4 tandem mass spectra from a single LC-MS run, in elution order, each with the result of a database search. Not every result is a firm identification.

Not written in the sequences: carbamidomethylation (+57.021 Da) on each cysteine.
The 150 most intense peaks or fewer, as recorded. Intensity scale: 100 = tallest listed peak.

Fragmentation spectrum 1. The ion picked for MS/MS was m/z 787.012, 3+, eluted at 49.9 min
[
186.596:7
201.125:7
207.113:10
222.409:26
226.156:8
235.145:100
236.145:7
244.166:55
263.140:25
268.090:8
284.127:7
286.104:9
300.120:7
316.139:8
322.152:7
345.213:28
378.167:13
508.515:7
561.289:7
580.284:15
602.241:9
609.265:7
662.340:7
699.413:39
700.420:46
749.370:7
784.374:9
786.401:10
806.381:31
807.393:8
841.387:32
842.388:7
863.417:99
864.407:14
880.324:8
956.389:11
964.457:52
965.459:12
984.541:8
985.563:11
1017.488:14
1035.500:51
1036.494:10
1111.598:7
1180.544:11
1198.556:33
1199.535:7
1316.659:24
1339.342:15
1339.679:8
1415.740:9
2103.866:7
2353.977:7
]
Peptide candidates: {"YVDSTFCTWYATGGSTSETPK as its M+1 isotope": "99%"}
Monoisotopic mass: 2357.0158 Da; Matched intensity: 57%; From protein: Trehalase (SMACR_00220, A0A8S9A3Y8); Residues: 560-580
Annotation: 226.156: y2-H2O; 235.145: a2; 244.166: y2; 263.140: b2; 345.213: y3; 378.167: b3; 561.289: y5; 662.340: y6; 749.370: y7; 806.381: y8; 863.417: y9; 956.389: b8-H2O; 964.457: y10; 965.459: y10 iso1; 1017.488: y11-H2O; 1035.500: y11; 1180.544: y12-H2O; 1198.556: y12

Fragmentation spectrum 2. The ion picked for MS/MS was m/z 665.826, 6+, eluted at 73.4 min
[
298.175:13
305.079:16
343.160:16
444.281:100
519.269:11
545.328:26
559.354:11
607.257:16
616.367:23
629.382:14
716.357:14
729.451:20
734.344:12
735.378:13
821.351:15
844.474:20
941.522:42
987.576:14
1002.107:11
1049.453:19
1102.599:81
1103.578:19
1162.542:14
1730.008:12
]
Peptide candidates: {"ADEGAEYDQHIEINLNELEPHIN(+0.98)GPFTPDLATPISK as its M+1 isotope": "35%", "ADEGAEYDQHIEIN(+0.98)LNELEPHINGPFTPDLATPISK as its M+1 isotope": "5%", "ADEGAEYDQHIEINLN(+0.98)ELEPHINGPFTPDLATPISK as its M+1 isotope": "5%", "ADEGAEYDQHIEINLNELEPHINGPFTPDLATPISK as its M+2 isotope": "5%", "something else": "50%"}
Annotation (first sequence): 298.175: int. PIS; 444.281: y4; 545.328: y5; 616.367: y6; 729.451: y7; 844.474: y8; 941.522: y9

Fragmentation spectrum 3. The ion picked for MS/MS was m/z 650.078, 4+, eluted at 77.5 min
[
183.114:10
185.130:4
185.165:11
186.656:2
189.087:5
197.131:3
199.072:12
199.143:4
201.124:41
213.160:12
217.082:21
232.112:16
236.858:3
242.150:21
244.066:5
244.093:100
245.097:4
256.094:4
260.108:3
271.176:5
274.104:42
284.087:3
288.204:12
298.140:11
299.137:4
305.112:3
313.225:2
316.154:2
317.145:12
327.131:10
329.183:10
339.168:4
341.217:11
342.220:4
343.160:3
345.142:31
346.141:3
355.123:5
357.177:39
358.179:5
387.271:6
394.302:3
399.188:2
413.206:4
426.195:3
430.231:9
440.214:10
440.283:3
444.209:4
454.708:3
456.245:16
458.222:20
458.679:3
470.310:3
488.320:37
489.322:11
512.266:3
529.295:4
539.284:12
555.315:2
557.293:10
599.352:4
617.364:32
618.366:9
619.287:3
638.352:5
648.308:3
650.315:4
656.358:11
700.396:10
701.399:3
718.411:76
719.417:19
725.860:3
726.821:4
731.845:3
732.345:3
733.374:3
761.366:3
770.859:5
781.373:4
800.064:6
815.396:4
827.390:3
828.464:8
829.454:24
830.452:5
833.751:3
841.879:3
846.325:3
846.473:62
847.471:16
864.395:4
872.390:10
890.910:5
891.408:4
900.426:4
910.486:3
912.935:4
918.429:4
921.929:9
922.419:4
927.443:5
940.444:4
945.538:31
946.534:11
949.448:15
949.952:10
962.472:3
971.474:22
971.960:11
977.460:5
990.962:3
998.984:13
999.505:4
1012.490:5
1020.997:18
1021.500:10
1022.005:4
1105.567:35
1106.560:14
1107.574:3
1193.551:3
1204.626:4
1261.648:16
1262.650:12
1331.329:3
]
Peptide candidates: {"VTDGALVVVDTVEGVCVQTETVLR + a calcium ion in place of two protons (+37.947 Da) (site open)": "90%"}
From protein: Elongation factor 2 (SMACR_00852, A0A8S9A7J5); Residues: 123-146
Annotation: 183.114: b2-H2O; 185.130: int. AL; 185.165: int. LV-CO; 189.087: int. TD-CO; 199.072: int. TD-H2O; 199.143: int. VV; 201.124: b2; 213.160: int. LV; 217.082: int. TD; 232.112: int. VC-CO; 242.150: int. GAL; 244.093: int. DGA; 245.097: int. DGA iso1; 256.094: int. TDG-H2O; 260.108: int. VC; 271.176: y2-NH3; 274.104: int. TDG; 288.204: y2; 298.140: b3-H2O; 316.154: b3; 329.183: int. VQT; 341.217: int. GALV; 342.220: int. GALV iso1; 345.142: int. TDGA; 357.177: int. DGAL; 358.179: int. DGAL iso1; 387.271: y3; 426.195: b5-H2O; 444.209: b5; 458.222: int. VQTE; 470.310: y4-H2O; 488.320: y4; 489.322: y4 iso1; 529.295: a6; 539.284: b6-H2O; 557.293: b6; 599.352: y5-H2O; 617.364: y5; 618.366: y5 iso1; 638.352: b7-H2O; 656.358: b7; 700.396: y6-H2O; 701.399: y6-H2O iso1; 718.411: y6; 719.417: y6 iso1; 828.464: y7-H2O; 829.454: y7-NH3; 830.452: y7-NH3 iso1; 846.473: y7; 847.471: y7 iso1; 872.390: y15²⁺; 912.935: y16-H2O²⁺; 921.929: y16²⁺; 945.538: y8; 946.534: y8 iso1; 962.472: y17-H2O²⁺; 971.474: y17²⁺; 1012.490: y18-NH3²⁺; 1020.997: y18²⁺; 1021.500: y18²⁺ iso1; 1022.005: y18²⁺ iso2; 1105.567: y9; 1106.560: y9 iso1; 1204.626: y10; 1261.648: y11; 1262.650: y11 iso1

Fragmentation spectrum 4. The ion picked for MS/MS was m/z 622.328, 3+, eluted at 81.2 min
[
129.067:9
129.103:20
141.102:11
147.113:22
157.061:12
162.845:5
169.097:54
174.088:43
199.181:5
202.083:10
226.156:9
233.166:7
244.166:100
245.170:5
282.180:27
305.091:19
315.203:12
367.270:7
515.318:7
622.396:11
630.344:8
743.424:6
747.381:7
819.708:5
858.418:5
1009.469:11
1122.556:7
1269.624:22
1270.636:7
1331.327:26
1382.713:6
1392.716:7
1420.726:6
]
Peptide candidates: {"NSPAIIFIDEIDSIAPK and a sodium ion in place of a proton (+21.982 Da), position not fixed by the fragments": "90%"}
From protein: CDC48 protein (SMACR_00109, A0A8S8ZNS3); Residues: 316-332
Annotation: 129.103: y1-H2O; 141.102: int. PA-CO; 147.113: y1; 169.097: int. PA; 174.088: a2; 202.083: b2; 226.156: y2-H2O; 244.166: y2; 245.170: y2 iso1; 282.180: int. PAI; 315.203: y3; 515.318: y5; 630.344: y6; 743.424: y7; 1009.469: y9; 1122.556: b10; 1269.624: y11; 1270.636: y11 iso1; 1382.713: y12

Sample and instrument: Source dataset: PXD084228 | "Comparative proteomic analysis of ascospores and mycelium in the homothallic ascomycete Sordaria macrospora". The origin of the sample is Sordaria macrospora. Mycelium (liquid SWG, 4 days) or ascospores (solid SWG, 9-12 days) ground in liquid nitrogen, lysed; 12% SDS-PAGE lanes cut into 6 slices, in-gel digestion, C18 STAGE tips; nanoLC C18 on Q Exactive HF, data-dependent top-10 HCD. The sample: genotype: wild type; medium: SWG medium. The protease here was trypsin. The instrument in this experiment was Q Exactive HF; ions were fragmented by HCD.